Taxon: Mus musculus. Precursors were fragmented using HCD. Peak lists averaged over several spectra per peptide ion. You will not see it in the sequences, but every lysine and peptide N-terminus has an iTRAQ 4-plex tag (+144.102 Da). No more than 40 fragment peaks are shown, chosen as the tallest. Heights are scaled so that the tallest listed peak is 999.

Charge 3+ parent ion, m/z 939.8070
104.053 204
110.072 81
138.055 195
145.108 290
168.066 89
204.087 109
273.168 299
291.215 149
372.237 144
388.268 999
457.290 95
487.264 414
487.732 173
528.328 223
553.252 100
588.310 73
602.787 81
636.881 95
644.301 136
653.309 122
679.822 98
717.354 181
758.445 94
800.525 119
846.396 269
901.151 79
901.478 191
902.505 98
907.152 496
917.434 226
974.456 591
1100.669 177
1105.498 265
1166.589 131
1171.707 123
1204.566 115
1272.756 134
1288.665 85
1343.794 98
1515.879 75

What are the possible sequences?
1. QVDTEEAGMVTAATASNVKAS(ph)PK: secure

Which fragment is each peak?
y1 +K 291.215; y2 +P 388.268; b1 +Q 273.168; b2 +V 372.237; b3 +D 487.264; b4 +T 588.310; b5 +E 717.354; b6 +E 846.396; b7 +A 917.434; b8 +G 974.456; b9 +M 1105.498; b10 +V 1204.566; y3-H3PO4 457.290; y4-H3PO4 528.328; y5-H3PO4 800.525; y8-H3PO4 1100.669; y9-H3PO4 1171.707; y10-H3PO4 1272.756; y10-H3PO4^2+ 636.881; y11-H3PO4 1343.794; y13-H3PO4 1515.879; y13-H3PO4^2+ 758.445; b21-H3PO4^2+ 1166.589; parent-H3PO4^3+ 907.152; M immonium 104.053; whole tag 145.108

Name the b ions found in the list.
b1, b2, b3, b4, b5, b6, b7, b8, b9 and b10.